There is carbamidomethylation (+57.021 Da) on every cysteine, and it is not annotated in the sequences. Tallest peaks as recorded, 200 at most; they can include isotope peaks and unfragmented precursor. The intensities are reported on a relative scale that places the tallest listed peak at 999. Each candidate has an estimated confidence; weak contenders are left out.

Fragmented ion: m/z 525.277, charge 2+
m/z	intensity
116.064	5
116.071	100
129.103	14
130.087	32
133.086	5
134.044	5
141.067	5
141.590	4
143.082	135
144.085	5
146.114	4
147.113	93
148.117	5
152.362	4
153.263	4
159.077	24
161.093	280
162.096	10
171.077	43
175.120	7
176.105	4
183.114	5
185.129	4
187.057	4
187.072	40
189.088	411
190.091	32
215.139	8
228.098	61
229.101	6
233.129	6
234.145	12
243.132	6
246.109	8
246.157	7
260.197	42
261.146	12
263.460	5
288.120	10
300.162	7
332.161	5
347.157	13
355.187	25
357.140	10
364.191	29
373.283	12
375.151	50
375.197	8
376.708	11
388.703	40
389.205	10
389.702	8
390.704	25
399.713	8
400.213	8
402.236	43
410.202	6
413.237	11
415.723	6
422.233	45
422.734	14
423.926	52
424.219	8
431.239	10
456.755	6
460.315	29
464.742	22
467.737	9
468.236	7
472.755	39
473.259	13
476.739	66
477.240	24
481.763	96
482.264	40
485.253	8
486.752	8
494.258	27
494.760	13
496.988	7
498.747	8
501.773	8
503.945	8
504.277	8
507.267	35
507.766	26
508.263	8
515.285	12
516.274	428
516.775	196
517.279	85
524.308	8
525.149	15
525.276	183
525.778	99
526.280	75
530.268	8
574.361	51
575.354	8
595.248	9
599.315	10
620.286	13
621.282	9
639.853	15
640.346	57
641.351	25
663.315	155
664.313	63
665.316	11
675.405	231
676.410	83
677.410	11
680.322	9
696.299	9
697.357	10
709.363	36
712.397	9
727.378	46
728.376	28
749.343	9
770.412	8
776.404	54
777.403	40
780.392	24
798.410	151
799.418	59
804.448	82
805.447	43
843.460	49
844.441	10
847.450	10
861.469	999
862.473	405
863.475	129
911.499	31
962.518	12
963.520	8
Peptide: STGETNSLIK, very high, 99%
Modifications: none; Formula: C43H76N12O18; Monoisotopic mass: 1048.5401 Da; Backbone bonds with an ion: 9 of 9; Precursor neutral mass: 1048.539 Da; Residues whose order the peaks leave open: none
Annotation: 861.469 y8; 516.274 prec-18^2; 189.088 b2; 862.473 y8 M+1; 161.093 a2; 675.405 y6; 516.775 prec-18^2 M+1; 525.276 prec^2; 863.475 y8 M+2; 525.778 prec^2 M+1; 481.763 y9^2; 147.113 y1; 517.279 prec-18^2 M+2; 676.410 y6 M+1; 804.448 y7; 526.280 prec^2 M+2; 228.098 b3-18; 574.361 y5; 375.151 b4; 843.460 y8-18; 422.233 y8-18^2; 171.077 b2-18; 805.447 y7 M+1; 260.197 y2; 187.072 int. GE; 482.264 y9^2 M+1; 472.755 y9-18^2; 130.087 y1-17; 190.091 b2 M+1; 460.315 y4; 159.077 int. TG; 129.103 y1-18; 422.734 y8-18^2 M+1; 347.157 a4; 473.259 y9-18^2 M+1; 373.283 y3; 962.518 y9; 677.410 y6 M+2; 844.441 y8-17; 288.120 int. TGE; 431.239 y8^2; 357.140 b4-18; 162.096 a2 M+1; 246.109 b3; 963.520 y9 M+1; 229.101 b3-18 M+1; 141.067 int. TG-18; 148.117 y1 M+1

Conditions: The sample under study is from Homo sapiens. MS2 fragmentation method: HCD.